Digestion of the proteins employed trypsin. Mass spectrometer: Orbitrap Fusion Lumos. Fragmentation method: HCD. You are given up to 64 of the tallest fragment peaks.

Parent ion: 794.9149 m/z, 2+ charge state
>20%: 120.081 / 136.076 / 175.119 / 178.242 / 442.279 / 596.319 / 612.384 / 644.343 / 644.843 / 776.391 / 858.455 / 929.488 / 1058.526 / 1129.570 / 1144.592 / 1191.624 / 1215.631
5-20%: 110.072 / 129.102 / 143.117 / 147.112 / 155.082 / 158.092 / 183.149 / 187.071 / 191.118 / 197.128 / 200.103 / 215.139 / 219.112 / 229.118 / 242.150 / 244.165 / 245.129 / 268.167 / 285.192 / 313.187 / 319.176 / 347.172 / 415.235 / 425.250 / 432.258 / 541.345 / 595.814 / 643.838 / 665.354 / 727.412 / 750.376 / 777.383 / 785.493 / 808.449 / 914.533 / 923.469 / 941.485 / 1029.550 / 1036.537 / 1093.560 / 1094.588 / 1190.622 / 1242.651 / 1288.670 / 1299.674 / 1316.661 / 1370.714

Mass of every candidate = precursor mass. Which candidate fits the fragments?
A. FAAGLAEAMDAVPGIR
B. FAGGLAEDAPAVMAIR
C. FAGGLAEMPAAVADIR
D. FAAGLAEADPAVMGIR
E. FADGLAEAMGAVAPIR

A: FAAGLAEAMDAVPGIR.

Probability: 0.99
Assigned peaks: y1 = 175.12 | y4 = 442.28 | y5 = 541.35 | y6 = 612.38 | y7 = 727.41 | y8 = 858.46 | y9 = 929.49 | y10 = 1058.53 | y11 = 1129.57 | y12 = 1242.65 | y13 = 1299.67 | y14 = 1370.71 | b2 = 219.11 | b4 = 347.17 | y1-NH3 = 158.09 | y4-NH3 = 425.25 | a2 = 191.12 | a4 = 319.18 | int(AAG) = 200.10 | int(AGL) = 242.15 | int(AVP) = 268.17 | int(AAGL) = 313.19 | F immonium = 120.08
Likely also present: TGITADDEEIAALLR, 2+, precursor 794.42. Ions: y7 = 785.49 | y8 = 914.53 | y10 = 1144.59 | y11 = 1215.63